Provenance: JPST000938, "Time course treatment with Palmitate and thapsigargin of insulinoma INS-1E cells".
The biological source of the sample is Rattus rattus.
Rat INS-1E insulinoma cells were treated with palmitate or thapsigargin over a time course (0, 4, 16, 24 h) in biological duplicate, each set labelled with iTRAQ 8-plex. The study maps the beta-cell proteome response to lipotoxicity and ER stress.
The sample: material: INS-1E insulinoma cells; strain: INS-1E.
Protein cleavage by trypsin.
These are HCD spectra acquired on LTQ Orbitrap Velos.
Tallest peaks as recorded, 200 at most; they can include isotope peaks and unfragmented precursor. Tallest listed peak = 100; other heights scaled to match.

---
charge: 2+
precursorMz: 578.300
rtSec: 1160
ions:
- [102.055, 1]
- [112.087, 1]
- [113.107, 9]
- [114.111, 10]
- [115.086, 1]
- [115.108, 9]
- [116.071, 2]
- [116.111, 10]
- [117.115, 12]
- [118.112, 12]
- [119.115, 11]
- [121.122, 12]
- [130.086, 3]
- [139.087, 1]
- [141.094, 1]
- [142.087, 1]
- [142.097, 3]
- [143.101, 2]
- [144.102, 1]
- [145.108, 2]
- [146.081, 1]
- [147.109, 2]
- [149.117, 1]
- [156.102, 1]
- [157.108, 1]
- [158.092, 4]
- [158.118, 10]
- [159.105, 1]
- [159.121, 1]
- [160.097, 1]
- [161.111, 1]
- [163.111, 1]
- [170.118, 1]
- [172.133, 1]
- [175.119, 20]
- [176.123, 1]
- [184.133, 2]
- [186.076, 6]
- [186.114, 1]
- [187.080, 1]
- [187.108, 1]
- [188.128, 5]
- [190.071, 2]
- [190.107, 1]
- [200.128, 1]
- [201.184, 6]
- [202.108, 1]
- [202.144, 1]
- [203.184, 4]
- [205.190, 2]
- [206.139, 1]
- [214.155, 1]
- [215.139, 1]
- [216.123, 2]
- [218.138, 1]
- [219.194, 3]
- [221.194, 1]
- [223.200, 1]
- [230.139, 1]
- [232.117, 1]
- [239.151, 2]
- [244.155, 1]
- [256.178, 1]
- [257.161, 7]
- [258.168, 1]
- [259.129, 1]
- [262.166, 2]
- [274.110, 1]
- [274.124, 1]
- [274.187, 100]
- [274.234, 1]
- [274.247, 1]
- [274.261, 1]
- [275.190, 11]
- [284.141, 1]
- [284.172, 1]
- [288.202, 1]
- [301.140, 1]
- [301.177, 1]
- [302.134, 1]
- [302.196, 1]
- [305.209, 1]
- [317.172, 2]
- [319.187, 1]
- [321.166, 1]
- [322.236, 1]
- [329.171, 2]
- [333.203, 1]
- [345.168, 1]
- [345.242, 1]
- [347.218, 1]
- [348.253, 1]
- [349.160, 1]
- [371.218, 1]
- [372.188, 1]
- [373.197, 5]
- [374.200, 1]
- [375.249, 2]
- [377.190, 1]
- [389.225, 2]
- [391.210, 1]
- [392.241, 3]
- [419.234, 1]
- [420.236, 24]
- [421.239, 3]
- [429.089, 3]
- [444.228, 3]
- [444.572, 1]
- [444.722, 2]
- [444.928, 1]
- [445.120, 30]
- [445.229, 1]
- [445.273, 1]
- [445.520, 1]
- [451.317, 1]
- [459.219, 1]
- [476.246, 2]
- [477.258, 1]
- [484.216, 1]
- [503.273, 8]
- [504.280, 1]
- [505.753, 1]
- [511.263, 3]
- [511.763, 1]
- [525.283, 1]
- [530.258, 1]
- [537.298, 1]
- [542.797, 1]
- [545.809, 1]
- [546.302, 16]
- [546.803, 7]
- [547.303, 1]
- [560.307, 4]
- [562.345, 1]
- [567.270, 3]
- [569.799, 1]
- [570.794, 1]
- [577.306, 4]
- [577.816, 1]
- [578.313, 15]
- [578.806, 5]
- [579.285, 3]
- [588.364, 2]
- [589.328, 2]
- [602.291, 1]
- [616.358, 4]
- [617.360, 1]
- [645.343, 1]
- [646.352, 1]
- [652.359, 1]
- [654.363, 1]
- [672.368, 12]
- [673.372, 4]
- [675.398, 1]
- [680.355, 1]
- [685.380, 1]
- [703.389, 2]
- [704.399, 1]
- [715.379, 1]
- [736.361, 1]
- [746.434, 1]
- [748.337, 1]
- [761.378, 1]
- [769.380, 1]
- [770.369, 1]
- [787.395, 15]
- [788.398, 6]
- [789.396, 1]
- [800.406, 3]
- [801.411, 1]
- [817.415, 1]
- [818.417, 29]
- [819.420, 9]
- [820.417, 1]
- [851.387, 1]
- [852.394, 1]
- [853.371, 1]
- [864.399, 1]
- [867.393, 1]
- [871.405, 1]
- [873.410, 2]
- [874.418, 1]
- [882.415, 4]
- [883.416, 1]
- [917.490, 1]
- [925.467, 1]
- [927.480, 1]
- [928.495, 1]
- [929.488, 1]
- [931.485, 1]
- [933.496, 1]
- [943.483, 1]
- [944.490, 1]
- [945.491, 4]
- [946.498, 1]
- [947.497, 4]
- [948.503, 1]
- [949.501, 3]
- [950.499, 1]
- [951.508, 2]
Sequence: (+304.21)-DM(+15.99)LSDVR (confident, 99%)
Formula: C40[13C]7H82N13[15N]O17S
Explained intensity: 56%
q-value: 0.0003
Protein match: Epidermal growth factor receptor substrate 15-like 1 (Eps15l1, A0A8I6A726)
Residues whose order the peaks leave open: S4-D5
Assigned peaks: y2 at 274.187; b5-64 at 818.417; b1 at 420.236; y1 at 175.119; parent-64(2+) at 546.302; reporter ion at 117.115; y6-64 at 672.368; reporter ion at 118.112; reporter ion at 121.122; reporter ion at 119.115; reporter ion at 114.111; reporter ion at 116.111; reporter ion at 113.107; reporter ion at 115.108; b5-64 M+1 at 819.420; b2-64 at 503.273; parent-64(2+) M+1 at 546.803; y2-17 at 257.161; y6-64 M+1 at 673.372; y1-17 at 158.092; b5 at 882.415; b3-64 at 616.358; b1 M+1 at 421.239; b2 at 567.270; a1 at 392.241; b4-64 at 703.389; y5 at 589.328; y4 at 476.246; whole tag at 305.209; b5 M+1 at 883.416; b2-64 M+1 at 504.280; internal SDV at 302.134; imm R-17 at 112.087; y2-17 M+1 at 258.168; y2-18 at 256.178; y6 at 736.361; y4-17 at 459.219; y1 M+1 at 176.123; parent-64(2+) M+2 at 547.303; y1-18 at 157.108; y3-17 at 372.188; b3-64 M+1 at 617.360; parent-17(2+) at 569.799; b4-64 M+1 at 704.399; b3 at 680.355; b5-64 M+2 at 820.417; b6-64 at 917.490; b5-18 at 864.399; a3 at 652.359